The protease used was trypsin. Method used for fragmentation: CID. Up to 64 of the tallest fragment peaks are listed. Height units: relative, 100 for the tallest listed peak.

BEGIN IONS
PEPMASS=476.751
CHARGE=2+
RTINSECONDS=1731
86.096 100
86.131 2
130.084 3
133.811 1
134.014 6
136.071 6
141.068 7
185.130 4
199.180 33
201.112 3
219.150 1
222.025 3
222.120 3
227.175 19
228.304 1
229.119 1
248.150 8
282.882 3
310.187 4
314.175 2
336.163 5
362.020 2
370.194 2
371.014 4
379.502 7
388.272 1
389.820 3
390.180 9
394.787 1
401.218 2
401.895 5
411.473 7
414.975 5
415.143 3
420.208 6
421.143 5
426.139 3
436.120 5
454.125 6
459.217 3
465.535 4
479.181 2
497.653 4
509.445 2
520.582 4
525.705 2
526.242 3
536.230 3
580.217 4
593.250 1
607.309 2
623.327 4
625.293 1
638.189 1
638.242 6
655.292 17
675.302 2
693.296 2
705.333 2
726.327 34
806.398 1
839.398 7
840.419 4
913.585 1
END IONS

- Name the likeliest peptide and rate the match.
  ILAEYDTK 0.98

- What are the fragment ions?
  imm. L/I	86.10
y6	726.33
a2	199.18
b2	227.18
y5	655.29
y7^2+	420.21
y4	526.24
y1-NH3	130.08
b6	705.33
b7	806.40

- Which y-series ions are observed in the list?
  y4, y5, y6 and y7.

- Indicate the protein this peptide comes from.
  DNA-directed RNA polymerase (rpoB'', I3R1G0), residues 179 to 186.

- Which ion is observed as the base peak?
  That's imm. L/I at m/z 86.096, in other words the immonium ion of leucine or isoleucine.

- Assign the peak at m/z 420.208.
  m/z 420.208 = y7^2+; the last 7 residues (LAEYDTK), charge 2+.